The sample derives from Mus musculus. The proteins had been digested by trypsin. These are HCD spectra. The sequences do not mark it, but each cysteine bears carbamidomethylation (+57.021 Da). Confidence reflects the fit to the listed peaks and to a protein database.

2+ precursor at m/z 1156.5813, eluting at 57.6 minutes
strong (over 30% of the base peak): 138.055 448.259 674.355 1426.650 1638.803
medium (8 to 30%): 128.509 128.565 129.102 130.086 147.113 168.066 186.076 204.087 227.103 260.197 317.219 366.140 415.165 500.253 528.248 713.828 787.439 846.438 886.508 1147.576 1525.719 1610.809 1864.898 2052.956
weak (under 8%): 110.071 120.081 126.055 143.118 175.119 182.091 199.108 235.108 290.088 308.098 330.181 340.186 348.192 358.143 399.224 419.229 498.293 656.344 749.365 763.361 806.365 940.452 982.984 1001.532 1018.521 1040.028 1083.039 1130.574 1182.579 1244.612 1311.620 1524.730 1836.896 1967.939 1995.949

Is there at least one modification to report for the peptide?
No, none to report.

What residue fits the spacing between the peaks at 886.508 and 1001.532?
Taking the difference yields 115.024, in agreement with aspartate (D), residue mass 115.027.

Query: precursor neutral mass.
2311.148 Da [(m/z − 1.00728) × 2].

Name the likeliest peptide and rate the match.
FSIASDYRLEEDVLPEMGIK (99%)

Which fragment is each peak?
imm(F): 120.08
y1-H2O: 129.10
y1-NH3: 130.09
y1: 147.11
internal-PE-CO: 199.11
internal-PE: 227.10
b2: 235.11
y2: 260.20
y3: 317.22
b3-H2O: 330.18
internal-LPE: 340.19
b3: 348.19
internal-PEM: 358.14
internal-PEMG: 415.17
b4: 419.23
y4: 448.26
internal-PEMGI: 528.25
y6-H2O: 656.34
y6: 674.36
b12^2: 713.83
b13^2: 763.36
y7: 787.44
y14^2: 846.44
y8: 886.51
b8: 940.45
y17^2: 982.98
y9: 1001.53
y19^2: 1083.04
y10: 1130.57
precursor-H2O^2: 1147.58
b10: 1182.58
b11: 1311.62
b12: 1426.65
b13: 1525.72
a14: 1610.81
b14: 1638.80
a16: 1836.90
b16: 1864.90
a17: 1967.94
b17: 1995.95
b18: 2052.96

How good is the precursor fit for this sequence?
+3.2 ppm, based on a calculated m/z of 1156.5776.